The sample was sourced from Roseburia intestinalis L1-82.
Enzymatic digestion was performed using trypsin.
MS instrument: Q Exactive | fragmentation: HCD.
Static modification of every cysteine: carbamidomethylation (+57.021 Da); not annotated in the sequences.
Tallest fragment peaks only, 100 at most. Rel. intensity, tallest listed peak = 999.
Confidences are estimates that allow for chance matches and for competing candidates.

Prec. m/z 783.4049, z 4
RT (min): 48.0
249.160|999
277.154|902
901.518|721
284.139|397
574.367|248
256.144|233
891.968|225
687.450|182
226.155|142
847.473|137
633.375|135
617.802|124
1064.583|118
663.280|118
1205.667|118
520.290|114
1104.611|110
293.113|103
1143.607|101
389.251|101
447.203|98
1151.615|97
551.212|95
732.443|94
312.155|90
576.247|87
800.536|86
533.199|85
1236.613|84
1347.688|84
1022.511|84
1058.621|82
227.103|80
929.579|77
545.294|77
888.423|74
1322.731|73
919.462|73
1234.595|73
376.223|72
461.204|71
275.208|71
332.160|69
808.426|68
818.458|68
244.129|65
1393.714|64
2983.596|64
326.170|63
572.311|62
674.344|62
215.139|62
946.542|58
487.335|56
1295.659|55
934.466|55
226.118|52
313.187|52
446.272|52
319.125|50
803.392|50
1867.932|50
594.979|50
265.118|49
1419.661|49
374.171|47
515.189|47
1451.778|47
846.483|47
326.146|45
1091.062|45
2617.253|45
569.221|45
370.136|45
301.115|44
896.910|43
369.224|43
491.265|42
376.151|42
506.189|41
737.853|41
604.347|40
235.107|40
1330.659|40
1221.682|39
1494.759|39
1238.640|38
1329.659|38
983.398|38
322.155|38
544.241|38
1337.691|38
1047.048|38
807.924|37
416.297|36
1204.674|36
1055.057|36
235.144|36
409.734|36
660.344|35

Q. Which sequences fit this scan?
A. LYVPWYESPKPEFTGMTGTVN[Deamidated]VLMNKK (prob. 0.90)

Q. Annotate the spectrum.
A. 249.160 is a(2); 275.208 is y(2); 277.154 is b(2); 313.187 is internal-SPK; 374.171 is internal-PEF; 376.223 is b(3); 389.251 is y(3); 447.203 is internal-PWY; 520.290 is y(4); 576.247 is internal-PWYE; 633.375 is y(5); 660.344 is y(12)-NH3++; 663.280 is internal-PWYES; 732.443 is y(6); 847.473 is y(7); 934.466 is y(17)++; 946.542 is y(8); 1047.048 is y(19)++; 1104.611 is y(10); 1205.667 is y(11); 1236.613 is y(22)++; 1329.659 is y(23)++; 1393.714 is y(13); 1494.759 is y(14); 1867.932 is y(17)

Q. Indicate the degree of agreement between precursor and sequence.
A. m/z calculated: 783.3962. Resulting error: +11.2 ppm.